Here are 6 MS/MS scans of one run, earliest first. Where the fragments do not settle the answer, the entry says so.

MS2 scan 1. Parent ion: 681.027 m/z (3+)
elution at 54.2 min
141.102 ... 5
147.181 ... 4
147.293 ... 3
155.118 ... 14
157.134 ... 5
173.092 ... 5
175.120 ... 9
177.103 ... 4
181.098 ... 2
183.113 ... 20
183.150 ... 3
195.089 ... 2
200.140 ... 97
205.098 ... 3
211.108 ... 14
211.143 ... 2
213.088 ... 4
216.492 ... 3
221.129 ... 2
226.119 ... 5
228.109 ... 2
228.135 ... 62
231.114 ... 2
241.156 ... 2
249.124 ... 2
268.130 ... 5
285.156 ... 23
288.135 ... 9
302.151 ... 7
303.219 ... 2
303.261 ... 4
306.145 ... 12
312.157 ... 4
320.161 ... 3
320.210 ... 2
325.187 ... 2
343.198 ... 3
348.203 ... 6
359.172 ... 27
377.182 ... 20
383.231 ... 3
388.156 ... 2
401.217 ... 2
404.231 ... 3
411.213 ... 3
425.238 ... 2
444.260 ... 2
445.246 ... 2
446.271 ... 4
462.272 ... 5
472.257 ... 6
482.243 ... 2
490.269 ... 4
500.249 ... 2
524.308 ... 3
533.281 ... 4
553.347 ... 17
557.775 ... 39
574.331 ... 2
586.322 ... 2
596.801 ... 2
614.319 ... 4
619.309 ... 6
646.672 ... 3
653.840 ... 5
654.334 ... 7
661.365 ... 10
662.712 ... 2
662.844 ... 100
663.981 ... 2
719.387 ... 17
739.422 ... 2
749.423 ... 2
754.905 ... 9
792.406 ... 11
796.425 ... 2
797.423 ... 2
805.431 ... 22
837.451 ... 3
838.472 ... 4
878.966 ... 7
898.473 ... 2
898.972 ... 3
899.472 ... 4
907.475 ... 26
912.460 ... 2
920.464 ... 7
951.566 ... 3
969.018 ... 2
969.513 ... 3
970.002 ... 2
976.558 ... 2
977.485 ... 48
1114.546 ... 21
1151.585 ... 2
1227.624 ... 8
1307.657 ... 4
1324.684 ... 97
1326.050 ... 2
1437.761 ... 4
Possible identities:
* NLGFTAIPLHGQMSQSK(prop)R, likely, 65%
Peak labels: 175.120 (y1); 446.271 (y3); 574.331 (y4); 661.365 (y5); 792.406 (y6); 920.464 (y7); 977.485 (y8); 1114.546 (y9); 557.775 (y9++); 1227.624 (y10); 614.319 (y10++); 1324.684 (y11); 662.844 (y11++); 1437.761 (y12); 719.387 (y12++); 754.905 (y13++); 805.431 (y14++); 878.966 (y15++); 907.475 (y16++); 228.135 (b2); 285.156 (b3); 1307.657 (y11-NH3); 653.840 (y11-H2O++); 654.334 (y11-NH3++); 898.473 (y16-H2O++); 211.108 (b2-NH3); 268.130 (b3-NH3); 797.423 (b8-NH3); 200.140 (a2); 173.092 (internal-TA); 177.103 (internal-GF-CO); 183.150 (internal-IP-CO); 195.089 (internal-HG); 205.098 (internal-GF); 211.143 (internal-IP); 221.129 (internal-FT-CO); 231.114 (internal-FT-H2O); 249.124 (internal-FT); 288.135 (internal-GFT-H2O); 302.151 (internal-FTA-H2O); 306.145 (internal-GFT); 320.161 (internal-FTA); 348.203 (internal-PLH); 377.182 (internal-GFTA); 383.231 (internal-TAIP); 533.281 (internal-PLHGQ); 898.972 (y16-H2O++ M+1); 899.472 (y16-H2O++ M+2)

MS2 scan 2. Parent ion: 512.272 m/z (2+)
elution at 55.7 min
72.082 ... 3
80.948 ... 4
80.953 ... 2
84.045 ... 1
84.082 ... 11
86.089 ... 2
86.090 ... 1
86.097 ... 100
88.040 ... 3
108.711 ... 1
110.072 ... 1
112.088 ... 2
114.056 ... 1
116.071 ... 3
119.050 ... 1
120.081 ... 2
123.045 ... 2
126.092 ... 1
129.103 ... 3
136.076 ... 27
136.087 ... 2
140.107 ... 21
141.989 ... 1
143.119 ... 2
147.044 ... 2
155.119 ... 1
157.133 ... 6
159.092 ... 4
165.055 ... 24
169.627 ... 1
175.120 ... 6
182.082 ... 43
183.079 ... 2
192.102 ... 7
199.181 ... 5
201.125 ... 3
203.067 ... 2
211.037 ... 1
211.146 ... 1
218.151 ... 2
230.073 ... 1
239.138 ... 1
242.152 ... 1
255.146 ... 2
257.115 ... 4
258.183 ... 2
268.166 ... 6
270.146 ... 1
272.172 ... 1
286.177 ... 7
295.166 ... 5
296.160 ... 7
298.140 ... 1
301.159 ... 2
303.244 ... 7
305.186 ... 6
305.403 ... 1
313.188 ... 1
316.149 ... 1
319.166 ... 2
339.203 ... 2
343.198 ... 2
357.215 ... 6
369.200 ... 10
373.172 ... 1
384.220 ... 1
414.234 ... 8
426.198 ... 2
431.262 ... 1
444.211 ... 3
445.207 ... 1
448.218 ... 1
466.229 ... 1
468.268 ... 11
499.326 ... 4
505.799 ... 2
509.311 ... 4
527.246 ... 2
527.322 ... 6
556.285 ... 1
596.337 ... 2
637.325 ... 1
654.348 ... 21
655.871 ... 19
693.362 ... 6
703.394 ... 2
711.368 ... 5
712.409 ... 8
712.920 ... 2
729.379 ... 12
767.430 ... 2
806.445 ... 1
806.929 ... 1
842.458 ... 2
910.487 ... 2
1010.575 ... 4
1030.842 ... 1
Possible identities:
* K(prop)TAGLSDLY, likely, 75%
* (prop)-KTAGLSDLY, long shot, 10%
The doubt is over which residue is modified.
Peak labels for the leading candidate: 182.082 (y1); 295.166 (y2); 286.177 (b2); 357.215 (b3); 414.234 (b4); 527.322 (b5); 729.379 (b7); 842.458 (b8); 268.166 (b2-H2O); 339.203 (b3-H2O); 509.311 (b5-H2O); 596.337 (b6-H2O); 711.368 (b7-H2O); 157.133 (a1); 258.183 (a2); 499.326 (a5); 201.125 (internal-LS); 203.067 (internal-SD); 242.152 (internal-AGL); 298.140 (internal-LSD-H2O); 316.149 (internal-LSD); 343.198 (internal-TAGL); 373.172 (internal-GLSD); 86.097 (imm L/I); 88.040 (imm D); 136.076 (imm Y)

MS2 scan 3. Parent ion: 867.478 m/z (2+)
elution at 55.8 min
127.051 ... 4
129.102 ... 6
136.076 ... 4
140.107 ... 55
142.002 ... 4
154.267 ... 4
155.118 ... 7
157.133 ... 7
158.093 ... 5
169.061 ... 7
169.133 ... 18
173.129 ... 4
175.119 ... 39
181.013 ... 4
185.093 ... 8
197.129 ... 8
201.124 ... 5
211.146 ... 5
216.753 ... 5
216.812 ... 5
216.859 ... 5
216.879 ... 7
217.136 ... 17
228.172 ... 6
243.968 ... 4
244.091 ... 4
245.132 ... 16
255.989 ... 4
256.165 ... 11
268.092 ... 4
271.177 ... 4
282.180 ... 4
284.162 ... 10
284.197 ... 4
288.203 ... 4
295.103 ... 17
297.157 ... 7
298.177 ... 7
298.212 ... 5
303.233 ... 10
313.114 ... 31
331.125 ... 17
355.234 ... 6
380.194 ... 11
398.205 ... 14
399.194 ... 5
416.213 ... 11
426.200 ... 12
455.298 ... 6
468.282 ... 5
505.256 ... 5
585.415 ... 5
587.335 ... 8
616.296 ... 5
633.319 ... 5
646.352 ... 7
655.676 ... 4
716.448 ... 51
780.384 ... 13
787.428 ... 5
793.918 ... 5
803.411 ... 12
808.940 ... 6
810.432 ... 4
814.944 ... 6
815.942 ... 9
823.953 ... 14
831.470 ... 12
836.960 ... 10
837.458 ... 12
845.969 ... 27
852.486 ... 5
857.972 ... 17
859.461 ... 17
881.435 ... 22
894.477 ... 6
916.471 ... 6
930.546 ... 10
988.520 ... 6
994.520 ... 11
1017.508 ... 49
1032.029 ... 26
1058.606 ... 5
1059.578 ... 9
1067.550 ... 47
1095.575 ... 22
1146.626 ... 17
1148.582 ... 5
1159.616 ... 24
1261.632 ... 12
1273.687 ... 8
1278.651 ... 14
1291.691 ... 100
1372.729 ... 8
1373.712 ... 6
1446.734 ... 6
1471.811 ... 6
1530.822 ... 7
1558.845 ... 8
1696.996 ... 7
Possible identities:
* IMVSRSEVDMLK(prop)IR via the M+1 peak, very likely, 90%
Peak labels: 175.119 (y1); 288.203 (y2); 585.415 (y4); 716.448 (y5); 831.470 (y6); 930.546 (y7); 1059.578 (y8); 1146.626 (y9); 810.432 (y13++); 245.132 (b2); 587.335 (b5); 803.411 (b7); 1017.508 (b9); 1261.632 (b11); 1558.845 (b13); 158.093 (y1-NH3); 271.177 (y2-NH3); 455.298 (y3-NH3); 1372.729 (y11-NH3); 1471.811 (y12-NH3); 217.136 (a2); 857.972 (precursor-H2O++)

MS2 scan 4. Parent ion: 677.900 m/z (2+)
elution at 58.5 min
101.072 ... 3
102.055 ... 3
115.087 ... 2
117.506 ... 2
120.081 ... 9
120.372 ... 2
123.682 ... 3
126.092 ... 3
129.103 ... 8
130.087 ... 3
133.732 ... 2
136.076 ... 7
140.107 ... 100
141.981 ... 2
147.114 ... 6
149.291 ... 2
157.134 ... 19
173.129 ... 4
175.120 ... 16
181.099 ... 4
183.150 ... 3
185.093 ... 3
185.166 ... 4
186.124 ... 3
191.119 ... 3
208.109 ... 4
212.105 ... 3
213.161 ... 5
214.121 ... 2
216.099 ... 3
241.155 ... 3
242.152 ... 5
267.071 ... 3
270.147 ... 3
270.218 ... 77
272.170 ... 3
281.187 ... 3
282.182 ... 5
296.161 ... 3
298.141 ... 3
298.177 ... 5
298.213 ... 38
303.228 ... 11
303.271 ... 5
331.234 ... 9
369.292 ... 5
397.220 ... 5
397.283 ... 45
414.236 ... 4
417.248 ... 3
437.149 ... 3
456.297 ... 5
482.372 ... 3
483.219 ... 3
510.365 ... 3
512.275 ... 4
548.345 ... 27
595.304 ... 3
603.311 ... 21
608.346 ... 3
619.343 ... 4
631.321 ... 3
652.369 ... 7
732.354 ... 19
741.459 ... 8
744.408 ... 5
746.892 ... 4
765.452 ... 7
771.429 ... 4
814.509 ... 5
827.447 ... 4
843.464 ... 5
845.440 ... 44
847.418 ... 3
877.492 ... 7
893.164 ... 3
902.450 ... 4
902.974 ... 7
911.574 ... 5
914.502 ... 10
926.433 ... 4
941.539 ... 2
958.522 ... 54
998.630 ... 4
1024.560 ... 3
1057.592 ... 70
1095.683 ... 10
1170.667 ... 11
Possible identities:
* K(prop)LVILEGELER, very likely, 90%
Peak labels: 175.120 (y1); 417.248 (y3); 603.311 (y5); 732.354 (y6); 845.440 (y7); 958.522 (y8); 1057.592 (y9); 1170.667 (y10); 298.213 (b2); 397.283 (b3); 510.365 (b4); 281.187 (b2-NH3); 157.134 (a1); 270.218 (a2); 482.372 (a4); 185.166 (internal-LV-CO); 213.161 (internal-LV); 102.055 (imm E)

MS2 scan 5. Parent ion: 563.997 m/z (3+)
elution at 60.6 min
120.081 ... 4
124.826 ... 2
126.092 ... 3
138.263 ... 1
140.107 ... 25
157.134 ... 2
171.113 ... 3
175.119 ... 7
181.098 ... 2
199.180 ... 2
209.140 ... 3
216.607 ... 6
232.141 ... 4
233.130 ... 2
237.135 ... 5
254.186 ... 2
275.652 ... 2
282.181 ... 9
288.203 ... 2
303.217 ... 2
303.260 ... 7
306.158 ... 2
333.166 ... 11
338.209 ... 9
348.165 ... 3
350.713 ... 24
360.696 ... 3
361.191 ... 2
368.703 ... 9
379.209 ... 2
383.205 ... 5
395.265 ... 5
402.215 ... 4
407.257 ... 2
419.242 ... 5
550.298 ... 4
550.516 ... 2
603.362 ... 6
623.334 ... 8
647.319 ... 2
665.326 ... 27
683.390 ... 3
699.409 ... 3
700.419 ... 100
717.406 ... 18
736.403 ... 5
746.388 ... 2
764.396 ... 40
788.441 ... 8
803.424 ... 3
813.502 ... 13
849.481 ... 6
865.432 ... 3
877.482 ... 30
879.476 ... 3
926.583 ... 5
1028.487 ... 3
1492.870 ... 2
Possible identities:
* HVEK(prop)DVLIPK(prop)IMR, very likely, 90%
Peak labels: 175.119 (y1); 306.158 (y2); 419.242 (y3); 603.362 (y4); 700.419 (y5); 350.713 (y5++); 813.502 (y6); 407.257 (y6++); 926.583 (y7); 237.135 (b2); 550.298 (b4); 275.652 (b4++); 665.326 (b5); 333.166 (b5++); 764.396 (b6); 877.482 (b7); 402.215 (y3-NH3); 683.390 (y5-NH3); 348.165 (b3-H2O); 647.319 (b5-H2O); 746.388 (b6-H2O); 209.140 (a2); 736.403 (a6); 849.481 (a7); 254.186 (internal-PK(prop)-CO); 282.181 (internal-PK(prop)); 395.265 (internal-IPK(prop))

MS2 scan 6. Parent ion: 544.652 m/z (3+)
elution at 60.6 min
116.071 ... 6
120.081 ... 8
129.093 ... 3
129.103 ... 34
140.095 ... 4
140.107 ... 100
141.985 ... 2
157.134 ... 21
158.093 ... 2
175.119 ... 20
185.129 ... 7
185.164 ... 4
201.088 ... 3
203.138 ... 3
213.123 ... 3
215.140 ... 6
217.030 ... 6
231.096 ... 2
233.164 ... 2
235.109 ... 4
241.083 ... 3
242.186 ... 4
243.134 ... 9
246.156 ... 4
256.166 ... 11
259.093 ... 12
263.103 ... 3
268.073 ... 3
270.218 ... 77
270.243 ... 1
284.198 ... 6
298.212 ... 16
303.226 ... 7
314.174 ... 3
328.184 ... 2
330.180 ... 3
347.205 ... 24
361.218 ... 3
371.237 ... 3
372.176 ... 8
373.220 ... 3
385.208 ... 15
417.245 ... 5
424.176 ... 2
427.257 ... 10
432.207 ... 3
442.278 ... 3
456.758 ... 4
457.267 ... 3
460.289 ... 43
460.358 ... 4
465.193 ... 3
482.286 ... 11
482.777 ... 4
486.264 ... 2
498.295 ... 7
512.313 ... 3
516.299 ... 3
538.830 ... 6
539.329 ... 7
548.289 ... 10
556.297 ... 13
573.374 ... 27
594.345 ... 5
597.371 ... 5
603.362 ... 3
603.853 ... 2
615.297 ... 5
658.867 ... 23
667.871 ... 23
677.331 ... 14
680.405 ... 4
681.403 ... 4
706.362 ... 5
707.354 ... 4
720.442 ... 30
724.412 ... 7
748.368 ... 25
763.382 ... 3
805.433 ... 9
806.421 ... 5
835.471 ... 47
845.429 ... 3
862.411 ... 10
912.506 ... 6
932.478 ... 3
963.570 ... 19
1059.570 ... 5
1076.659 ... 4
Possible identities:
* K(prop)IEEIKDFLLTAR, very likely, 90%
Peak labels: 175.119 (y1); 246.156 (y2); 347.205 (y3); 460.289 (y4); 573.374 (y5); 720.442 (y6); 835.471 (y7); 963.570 (y8); 482.286 (y8++); 1076.659 (y9); 538.830 (y9++); 667.871 (y11++); 724.412 (y12++); 298.212 (b2); 427.257 (b3); 556.297 (b4); 912.506 (b7); 456.758 (b7++); 1059.570 (b8); 158.093 (y1-NH3); 330.180 (y3-NH3); 442.278 (y4-H2O); 594.345 (y10-H2O++); 658.867 (y11-H2O++); 157.134 (a1); 270.218 (a2); 215.140 (internal-LT); 231.096 (internal-EE-CO); 235.109 (internal-DF-CO); 241.083 (internal-EE-H2O); 242.186 (internal-IK); 243.134 (internal-IE); 259.093 (internal-EE); 263.103 (internal-DF); 372.176 (internal-IEE); 120.081 (imm F); 539.329 (y9++ M+1)

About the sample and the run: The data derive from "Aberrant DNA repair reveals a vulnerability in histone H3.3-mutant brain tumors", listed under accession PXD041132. Origin (species): Homo sapiens. The sample: strain: U2OS; material: cells (histone gel bands from total extract). Proteins were cut into peptides with trypsin. Acquisition: HCD on Q Exactive HF.